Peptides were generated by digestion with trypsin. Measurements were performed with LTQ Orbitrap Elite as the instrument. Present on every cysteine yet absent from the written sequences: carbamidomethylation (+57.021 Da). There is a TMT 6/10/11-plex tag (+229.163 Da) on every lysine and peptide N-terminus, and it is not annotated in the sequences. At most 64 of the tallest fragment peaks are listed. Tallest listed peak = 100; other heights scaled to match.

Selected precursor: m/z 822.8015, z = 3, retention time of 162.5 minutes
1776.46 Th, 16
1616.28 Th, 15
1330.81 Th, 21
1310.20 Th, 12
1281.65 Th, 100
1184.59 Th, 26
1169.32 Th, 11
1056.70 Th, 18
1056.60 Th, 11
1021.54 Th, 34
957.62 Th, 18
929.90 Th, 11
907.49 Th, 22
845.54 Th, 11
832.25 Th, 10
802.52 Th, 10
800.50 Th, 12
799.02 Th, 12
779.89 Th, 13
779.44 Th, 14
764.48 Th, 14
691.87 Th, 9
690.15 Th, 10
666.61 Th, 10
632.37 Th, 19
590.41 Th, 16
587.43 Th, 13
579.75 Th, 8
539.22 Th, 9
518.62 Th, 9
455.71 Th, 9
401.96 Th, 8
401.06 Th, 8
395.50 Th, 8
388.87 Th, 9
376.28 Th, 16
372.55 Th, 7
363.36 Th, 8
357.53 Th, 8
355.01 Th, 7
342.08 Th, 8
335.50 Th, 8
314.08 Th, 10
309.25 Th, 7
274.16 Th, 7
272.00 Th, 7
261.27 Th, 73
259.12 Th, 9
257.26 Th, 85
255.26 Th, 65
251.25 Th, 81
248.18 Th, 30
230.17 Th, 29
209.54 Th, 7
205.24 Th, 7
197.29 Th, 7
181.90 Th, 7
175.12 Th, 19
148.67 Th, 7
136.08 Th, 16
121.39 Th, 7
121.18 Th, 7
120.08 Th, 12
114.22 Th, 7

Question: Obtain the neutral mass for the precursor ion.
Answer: It is 2465.383 Da, since (m/z − 1.00728) × 3 gives that value.

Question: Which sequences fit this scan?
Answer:
  KLWAVEPYNQFSGSLIR (near certain, 99%)

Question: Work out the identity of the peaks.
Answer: 175.12 y1 | 632.37 y6 | 779.44 y7 | 907.49 y8 | 1021.54 y9 | 1184.59 y10 | 1281.65 y11 | 587.43 b1 | 957.62 b4 | 1056.70 b5 | 120.08 immonium F | 136.08 immonium Y | 230.17 whole tag

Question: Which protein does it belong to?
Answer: Putative C1q domain containing protein MgC1q87 (MgC1q87, F0V4C4), residues 148 to 164.

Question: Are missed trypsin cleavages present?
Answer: The sequence shows 1: after K1.